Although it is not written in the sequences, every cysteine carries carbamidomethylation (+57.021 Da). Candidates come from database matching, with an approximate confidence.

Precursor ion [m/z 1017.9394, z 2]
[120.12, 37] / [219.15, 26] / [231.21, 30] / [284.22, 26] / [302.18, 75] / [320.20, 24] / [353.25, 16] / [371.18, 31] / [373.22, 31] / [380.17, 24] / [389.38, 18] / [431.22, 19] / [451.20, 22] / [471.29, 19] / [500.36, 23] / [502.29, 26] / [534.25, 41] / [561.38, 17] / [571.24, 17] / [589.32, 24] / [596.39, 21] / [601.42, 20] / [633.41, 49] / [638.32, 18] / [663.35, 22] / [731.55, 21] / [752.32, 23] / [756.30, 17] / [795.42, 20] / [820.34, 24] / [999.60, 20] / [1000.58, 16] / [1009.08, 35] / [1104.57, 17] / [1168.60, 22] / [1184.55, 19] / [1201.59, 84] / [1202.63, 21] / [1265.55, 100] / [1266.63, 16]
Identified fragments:
561.38	y5+
795.42	y7+
1168.60	y10+
1265.55	y11+
633.41	y11++
219.15	b2+
320.20	b3+
302.18	b3-H2O+
431.22	b4-H2O+
502.29	b5-H2O+
589.32	b6-H2O+
752.32	b7-H2O+
1009.08	precursor-H2O++
1266.63	y11+ 13C
Candidate sequences:
1. FATEASYPPFESM[Oxidation]DANNK	90%
Modified residues: oxidation on M13
Mass error: -1.7 ppm
Explained intensity: 42%
Neutral mass: 2033.864 Da
Residues the ladder does not order: F1-A2, E4-Y7, P9-E11, S12-M13, D14-K18

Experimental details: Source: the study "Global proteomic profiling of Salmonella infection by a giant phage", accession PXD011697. Organism(s): Salmonella phage SPN3US. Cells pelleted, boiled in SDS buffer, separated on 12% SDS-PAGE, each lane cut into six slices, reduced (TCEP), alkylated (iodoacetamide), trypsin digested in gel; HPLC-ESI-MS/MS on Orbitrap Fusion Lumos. Conditions of this sample: material: cells; medium: M9CA medium with glucose. Proteins were proteolysed with trypsin. Mass spectrometer used: Orbitrap Fusion Lumos. Fragment m/z values are accurate only to about 0.5.